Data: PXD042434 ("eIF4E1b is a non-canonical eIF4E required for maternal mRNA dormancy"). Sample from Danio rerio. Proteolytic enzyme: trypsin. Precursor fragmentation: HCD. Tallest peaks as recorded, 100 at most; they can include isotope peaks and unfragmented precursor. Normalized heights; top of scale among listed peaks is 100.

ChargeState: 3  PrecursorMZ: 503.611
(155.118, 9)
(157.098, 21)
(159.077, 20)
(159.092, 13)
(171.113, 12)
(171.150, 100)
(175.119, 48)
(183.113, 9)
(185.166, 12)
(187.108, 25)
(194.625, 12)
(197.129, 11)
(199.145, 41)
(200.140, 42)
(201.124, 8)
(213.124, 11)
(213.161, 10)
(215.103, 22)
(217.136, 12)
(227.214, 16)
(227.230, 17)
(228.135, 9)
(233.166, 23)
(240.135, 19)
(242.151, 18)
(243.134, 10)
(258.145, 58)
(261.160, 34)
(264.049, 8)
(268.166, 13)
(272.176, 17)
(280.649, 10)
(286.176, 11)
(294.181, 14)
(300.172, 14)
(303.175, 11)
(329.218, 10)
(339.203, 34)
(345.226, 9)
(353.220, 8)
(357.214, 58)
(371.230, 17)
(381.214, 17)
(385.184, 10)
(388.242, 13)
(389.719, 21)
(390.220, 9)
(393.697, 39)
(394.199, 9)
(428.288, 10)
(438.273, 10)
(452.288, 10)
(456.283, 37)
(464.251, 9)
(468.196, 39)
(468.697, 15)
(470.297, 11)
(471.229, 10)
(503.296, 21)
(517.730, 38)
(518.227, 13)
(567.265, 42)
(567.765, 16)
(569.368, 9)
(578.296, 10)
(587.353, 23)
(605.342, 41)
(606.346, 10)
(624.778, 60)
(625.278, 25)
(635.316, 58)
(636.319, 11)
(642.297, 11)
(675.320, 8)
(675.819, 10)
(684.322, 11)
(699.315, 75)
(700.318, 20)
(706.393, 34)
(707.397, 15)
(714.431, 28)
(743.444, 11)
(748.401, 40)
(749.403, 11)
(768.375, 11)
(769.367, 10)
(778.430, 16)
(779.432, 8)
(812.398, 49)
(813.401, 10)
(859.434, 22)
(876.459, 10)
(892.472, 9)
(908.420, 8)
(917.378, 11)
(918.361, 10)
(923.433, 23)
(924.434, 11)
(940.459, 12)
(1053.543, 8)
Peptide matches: {"VVSAVLQLGNM[+15.9949]SFK": 0.99}
Mods: oxidation on M11
Theoretical neutral mass: 1507.8069 Da
Explained intensity: 41%
Bond coverage: 10 of 13
Protein: Myosin-9a isoform X1 (myh9a, A0A8M2BD16)
Position in protein: 347-360
Protein's organism: Danio rerio
Neutral mass: 1507.811 Da
Labelled peaks:
m/z 171.15: a2
m/z 199.15: b2
m/z 240.14: int. VSA-H2O
m/z 258.15: int. VSA
m/z 268.17: b3-H2O
m/z 286.18: b3
m/z 294.18: y2
m/z 329.22: a4
m/z 339.20: b4-H2O
m/z 357.21: b4
m/z 371.23: int. SAVL
m/z 381.21: y3
m/z 428.29: a5
m/z 438.27: b5-H2O
m/z 456.28: b5
m/z 464.25: y4-CH4SO
m/z 569.37: b6
m/z 578.30: y5-CH4SO
m/z 635.32: y6-CH4SO
m/z 636.32: y6-CH4SO iso1
m/z 642.30: y5
m/z 699.32: y6
m/z 700.32: y6 iso1
m/z 748.40: y7-CH4SO
m/z 749.40: y7-CH4SO iso1
m/z 812.40: y7
m/z 813.40: y7 iso1
m/z 876.46: y8-CH4SO
m/z 923.43: y8-NH3
m/z 924.43: y8-NH3 iso1
m/z 940.46: y8
m/z 1053.54: y9